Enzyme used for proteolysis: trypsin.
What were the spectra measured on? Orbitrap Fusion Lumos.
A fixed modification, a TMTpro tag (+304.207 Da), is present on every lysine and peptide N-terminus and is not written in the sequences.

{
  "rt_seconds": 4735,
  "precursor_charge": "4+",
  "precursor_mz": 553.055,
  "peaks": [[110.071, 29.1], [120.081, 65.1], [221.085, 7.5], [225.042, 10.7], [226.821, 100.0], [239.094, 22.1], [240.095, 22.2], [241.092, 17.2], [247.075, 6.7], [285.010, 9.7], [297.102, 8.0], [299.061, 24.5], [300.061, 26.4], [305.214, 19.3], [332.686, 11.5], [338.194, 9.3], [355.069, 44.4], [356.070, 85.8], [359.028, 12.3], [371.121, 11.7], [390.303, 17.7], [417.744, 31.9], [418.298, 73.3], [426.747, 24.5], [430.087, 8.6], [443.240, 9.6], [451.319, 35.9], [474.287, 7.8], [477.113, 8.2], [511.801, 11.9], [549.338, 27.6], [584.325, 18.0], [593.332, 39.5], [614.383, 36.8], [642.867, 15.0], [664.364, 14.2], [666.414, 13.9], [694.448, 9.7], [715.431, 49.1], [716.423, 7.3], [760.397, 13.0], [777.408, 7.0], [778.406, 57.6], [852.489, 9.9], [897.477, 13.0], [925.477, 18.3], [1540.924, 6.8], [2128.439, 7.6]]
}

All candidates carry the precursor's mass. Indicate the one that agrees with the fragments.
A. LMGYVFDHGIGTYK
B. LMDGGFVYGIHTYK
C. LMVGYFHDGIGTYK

LMDGGFVYGIHTYK, labeled B. Match counts for b and y ions: 5 for A, 13 for B and 5 for C.

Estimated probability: 0.99
Ions assigned:
Imm-H 110.071
Imm-F 120.081
internal MD 247.075
cleaved tag 305.214
a1 390.303
y4-H2O++ 417.744
b1 418.298
y4++ 426.747
y1 451.319
y5-H2O++ 474.287
y6++ 511.801
b2 549.338
y7-H2O++ 584.325
y7++ 593.332
y2 614.383
y8++ 642.867
b3 664.364
y3 715.431
b5-H2O 760.397
b5 778.406
y4 852.489
a6 897.477
b6 925.477